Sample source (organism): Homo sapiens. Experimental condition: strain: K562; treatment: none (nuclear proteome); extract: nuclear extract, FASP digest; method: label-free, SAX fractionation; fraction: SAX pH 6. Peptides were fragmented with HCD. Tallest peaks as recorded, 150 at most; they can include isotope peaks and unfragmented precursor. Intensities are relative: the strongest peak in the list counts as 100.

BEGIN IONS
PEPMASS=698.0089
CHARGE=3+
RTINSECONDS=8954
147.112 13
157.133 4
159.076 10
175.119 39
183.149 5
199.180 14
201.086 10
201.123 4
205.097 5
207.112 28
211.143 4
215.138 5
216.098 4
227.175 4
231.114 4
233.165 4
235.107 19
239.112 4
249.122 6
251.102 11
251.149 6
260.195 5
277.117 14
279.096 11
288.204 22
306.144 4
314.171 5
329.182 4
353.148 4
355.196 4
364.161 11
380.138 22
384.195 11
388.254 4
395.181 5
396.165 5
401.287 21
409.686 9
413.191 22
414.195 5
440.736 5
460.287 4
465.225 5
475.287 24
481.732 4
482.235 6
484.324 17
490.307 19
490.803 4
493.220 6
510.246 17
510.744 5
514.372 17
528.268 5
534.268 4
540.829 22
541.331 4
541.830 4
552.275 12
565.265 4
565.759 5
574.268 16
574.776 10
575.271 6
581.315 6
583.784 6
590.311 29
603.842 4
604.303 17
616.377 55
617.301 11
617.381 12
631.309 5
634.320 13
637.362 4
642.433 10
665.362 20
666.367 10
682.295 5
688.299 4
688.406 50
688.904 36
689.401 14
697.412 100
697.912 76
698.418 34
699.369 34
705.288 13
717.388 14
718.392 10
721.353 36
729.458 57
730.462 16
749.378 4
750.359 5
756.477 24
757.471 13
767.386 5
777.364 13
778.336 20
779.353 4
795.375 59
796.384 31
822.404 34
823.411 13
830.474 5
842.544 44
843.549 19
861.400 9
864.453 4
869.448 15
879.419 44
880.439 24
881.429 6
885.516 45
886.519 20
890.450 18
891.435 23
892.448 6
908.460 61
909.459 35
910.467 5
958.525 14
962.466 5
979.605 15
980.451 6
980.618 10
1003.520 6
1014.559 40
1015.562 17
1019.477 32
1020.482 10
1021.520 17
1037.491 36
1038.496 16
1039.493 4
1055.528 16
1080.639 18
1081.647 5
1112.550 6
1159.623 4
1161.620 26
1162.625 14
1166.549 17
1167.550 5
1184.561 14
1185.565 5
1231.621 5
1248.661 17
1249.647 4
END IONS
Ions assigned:
ion	m/z
y1	147.11
y2	260.20
y3	388.25
y4	475.29
y5	590.31
y6	721.35
y7	822.40
y8	879.42
y10	1037.49
y11	1184.56
b3	413.19
b4	510.25
b6	682.30
b7	795.38
b8	908.46
b9	1055.53
b9(2+)	528.27
b10	1112.55
y8-H2O	861.40
y9-H2O	962.47
y9-H2O(2+)	481.73
y10-H2O	1019.48
y11-H2O	1166.55
y11-H2O(2+)	583.78
b3-H2O	395.18
b3-NH3	396.17
b4-NH3	493.22
b7-H2O	777.36
b8-H2O	890.45
b8-NH3	891.44
a7	767.39
int(GTG)	216.10
int(FGT)	306.14
int(SQI)	329.18
b3 isotope	414.20
b7 isotope	796.38
y7 isotope	823.41
b8 isotope	909.46
b8 2nd isotope	910.47
y10-H2O isotope	1020.48
y10 isotope	1038.50
y10 2nd isotope	1039.49
y11-H2O isotope	1167.55
y11 isotope	1185.57
Best candidate: QFHPDGLIFGTGTMDSQIK - 99%
Modifications: none
Chemical formula: C93H142N24O29S
Explained intensity: 31%
From protein: Pre-mRNA-processing factor 19 (PRPF19, Q9UMS4)
Precursor neutral mass: 2091.005 Da